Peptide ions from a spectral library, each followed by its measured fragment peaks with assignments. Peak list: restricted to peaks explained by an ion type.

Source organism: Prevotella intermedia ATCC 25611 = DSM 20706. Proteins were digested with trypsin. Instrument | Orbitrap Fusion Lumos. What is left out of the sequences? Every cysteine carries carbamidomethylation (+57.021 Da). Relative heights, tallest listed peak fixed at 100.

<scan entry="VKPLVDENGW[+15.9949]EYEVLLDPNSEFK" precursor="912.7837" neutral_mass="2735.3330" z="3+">
<peak_list>
  <p Mz="721.350" rel="100" ion="y6"/>
  <p Mz="949.461" rel="38" ion="y8"/>
  <p Mz="836.378" rel="33" ion="y7"/>
  <p Mz="129.102" rel="33" ion="y1-18"/>
  <p Mz="1062.546" rel="32" ion="y9"/>
  <p Mz="136.075" rel="17" ion="imm. Y"/>
  <p Mz="1161.613" rel="14" ion="y10"/>
  <p Mz="952.508" rel="12" ion="b9"/>
  <p Mz="1283.624" rel="10" ion="b11"/>
  <p Mz="293.113" rel="10" ion="int(EY)"/>
  <p Mz="228.170" rel="8" ion="b2"/>
  <p Mz="428.177" rel="8" ion="int(PNSE)"/>
  <p Mz="294.181" rel="8" ion="y2"/>
  <p Mz="818.370" rel="6" ion="y7-18"/>
  <p Mz="510.255" rel="6" ion="y4"/>
  <p Mz="425.238" rel="6" ion="int(PLVD)"/>
  <p Mz="1290.654" rel="6" ion="y11"/>
  <p Mz="1575.730" rel="6" ion="b13"/>
  <p Mz="211.144" rel="5" ion="b2-17"/>
  <p Mz="884.417" rel="5" ion="y14-18^2+i"/>
  <p Mz="703.340" rel="5" ion="y6-18"/>
  <p Mz="212.102" rel="5" ion="int(PN)"/>
  <p Mz="310.212" rel="4" ion="int(PLV)"/>
  <p Mz="624.297" rel="4" ion="y5"/>
  <p Mz="438.307" rel="4" ion="b4"/>
  <p Mz="575.247" rel="4" ion="int(PNSEF)"/>
  <p Mz="788.369" rel="4" ion="b13^2"/>
  <p Mz="704.330" rel="4" ion="y6-17"/>
  <p Mz="883.916" rel="4" ion="y14-18^2"/>
  <p Mz="1453.719" rel="4" ion="y12"/>
  <p Mz="642.316" rel="4" ion="b11^2"/>
  <p Mz="120.080" rel="3" ion="imm. F"/>
  <p Mz="1446.684" rel="3" ion="b12"/>
  <p Mz="265.118" rel="3" ion="int(EY-28)"/>
  <p Mz="147.112" rel="3" ion="y1"/>
  <p Mz="1154.577" rel="3" ion="b10"/>
  <p Mz="554.282" rel="3" ion="int(PLVDE)"/>
  <p Mz="299.135" rel="3" ion="int(PNS)"/>
  <p Mz="1557.719" rel="3" ion="b13-18"/>
  <p Mz="935.485" rel="3" ion="b9-17"/>
  <p Mz="392.181" rel="3" ion="int(YEV)"/>
</peak_list>
</scan>
Match confidence: probable

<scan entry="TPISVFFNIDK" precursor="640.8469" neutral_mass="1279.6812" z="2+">
<peak_list>
  <p Mz="969.502" rel="100" ion="y8"/>
  <p Mz="783.402" rel="40" ion="y6"/>
  <p Mz="1082.585" rel="38" ion="y9"/>
  <p Mz="171.112" rel="33" ion="a2"/>
  <p Mz="199.107" rel="31" ion="b2"/>
  <p Mz="183.149" rel="31" ion="int(PI-28)"/>
  <p Mz="882.471" rel="24" ion="y7"/>
  <p Mz="590.324" rel="19" ion="y10^2"/>
  <p Mz="636.335" rel="18" ion="y5"/>
  <p Mz="262.139" rel="14" ion="y2"/>
  <p Mz="489.266" rel="14" ion="y4"/>
  <p Mz="211.144" rel="13" ion="int(PI)"/>
  <p Mz="312.191" rel="10" ion="b3"/>
  <p Mz="409.187" rel="9" ion="int(FFN)"/>
  <p Mz="298.176" rel="9" ion="int(PIS)"/>
  <p Mz="129.102" rel="9" ion="y1-18"/>
  <p Mz="480.281" rel="9" ion="b5-18"/>
  <p Mz="399.224" rel="8" ion="b4"/>
  <p Mz="381.213" rel="8" ion="b4-18"/>
  <p Mz="120.080" rel="8" ion="imm. F"/>
  <p Mz="147.112" rel="7" ion="y1"/>
  <p Mz="375.225" rel="5" ion="y3"/>
  <p Mz="294.181" rel="5" ion="b3-18"/>
  <p Mz="280.165" rel="5" ion="int(PIS-18)"/>
  <p Mz="201.123" rel="4" ion="int(IS)"/>
  <p Mz="334.176" rel="4" ion="int(SVF)"/>
  <p Mz="130.086" rel="4" ion="y1-17"/>
  <p Mz="1179.642" rel="4" ion="y10"/>
  <p Mz="581.319" rel="3" ion="y10-18^2"/>
  <p Mz="181.097" rel="3" ion="b2-18"/>
  <p Mz="295.144" rel="3" ion="int(FF)"/>
  <p Mz="244.129" rel="3" ion="y2-18"/>
  <p Mz="262.119" rel="3" ion="int(FN)"/>
  <p Mz="228.134" rel="3" ion="int(NI)"/>
  <p Mz="951.491" rel="3" ion="y8-18"/>
  <p Mz="187.107" rel="3" ion="int(SV)"/>
  <p Mz="645.354" rel="3" ion="b6"/>
  <p Mz="371.229" rel="3" ion="a4"/>
  <p Mz="267.148" rel="3" ion="int(FF-28)"/>
</peak_list>
</scan>
Match confidence: confident

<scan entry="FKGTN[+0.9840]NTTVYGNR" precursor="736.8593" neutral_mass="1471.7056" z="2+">
<peak_list>
  <p Mz="1197.547" rel="100" ion="y11"/>
  <p Mz="924.452" rel="47" ion="y8"/>
  <p Mz="1039.478" rel="40" ion="y9"/>
  <p Mz="663.324" rel="33" ion="y12^2"/>
  <p Mz="276.170" rel="22" ion="b2"/>
  <p Mz="1140.525" rel="17" ion="y10"/>
  <p Mz="509.246" rel="16" ion="y4"/>
  <p Mz="810.408" rel="16" ion="y7"/>
  <p Mz="727.853" rel="12" ion="p-18^2"/>
  <p Mz="549.266" rel="11" ion="b5"/>
  <p Mz="1180.529" rel="9" ion="y11-17"/>
  <p Mz="709.360" rel="9" ion="y6"/>
  <p Mz="1179.536" rel="8" ion="y11-18"/>
  <p Mz="608.314" rel="7" ion="y5"/>
  <p Mz="120.080" rel="7" ion="imm. F"/>
  <p Mz="346.182" rel="7" ion="y3"/>
  <p Mz="654.816" rel="5" ion="y12-17^2"/>
  <p Mz="333.191" rel="5" ion="b3"/>
  <p Mz="402.197" rel="5" ion="int(KGTN[+0.9840])"/>
  <p Mz="1022.458" rel="4" ion="y9-17"/>
  <p Mz="259.143" rel="4" ion="b2-17"/>
  <p Mz="654.320" rel="4" ion="y12-18^2"/>
  <p Mz="175.118" rel="4" ion="y1"/>
  <p Mz="1021.466" rel="4" ion="y9-18"/>
  <p Mz="434.238" rel="3" ion="b4"/>
  <p Mz="906.439" rel="3" ion="y8-18"/>
  <p Mz="531.256" rel="3" ion="b5-18"/>
  <p Mz="590.273" rel="2" ion="y11-18^2"/>
  <p Mz="416.228" rel="2" ion="b4-18"/>
  <p Mz="907.424" rel="2" ion="y8-17"/>
  <p Mz="492.219" rel="2" ion="y4-17"/>
  <p Mz="1122.515" rel="2" ion="y10-18"/>
  <p Mz="964.472" rel="1" ion="b9"/>
  <p Mz="136.075" rel="1" ion="imm. Y"/>
  <p Mz="406.244" rel="1" ion="a4"/>
  <p Mz="272.136" rel="1" ion="y2-17"/>
  <p Mz="289.162" rel="1" ion="y2"/>
</peak_list>
</scan>
Match confidence: confident